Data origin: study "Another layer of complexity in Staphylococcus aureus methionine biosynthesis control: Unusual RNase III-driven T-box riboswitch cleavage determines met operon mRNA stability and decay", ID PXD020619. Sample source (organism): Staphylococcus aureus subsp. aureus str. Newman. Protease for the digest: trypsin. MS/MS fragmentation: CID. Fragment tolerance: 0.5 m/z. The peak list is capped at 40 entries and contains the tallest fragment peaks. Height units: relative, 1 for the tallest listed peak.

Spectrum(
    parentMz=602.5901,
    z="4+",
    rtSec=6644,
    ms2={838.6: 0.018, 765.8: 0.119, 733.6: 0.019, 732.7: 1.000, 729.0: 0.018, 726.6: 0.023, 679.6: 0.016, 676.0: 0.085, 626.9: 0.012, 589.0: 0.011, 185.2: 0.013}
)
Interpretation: IVGLFITHGHEDHIGGVPFLLK[Label:13C(6)15N(2)]
Est. probability: 0.85
Modifications: a heavy SILAC label on K22
Precursor error: +0.4 ppm
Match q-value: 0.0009
Organism: Staphylococcus aureus
Peak assignments: 676.0 [y18(3+)], 732.7 [y20(3+)], 765.8 [y21(3+)], 838.6 [y8]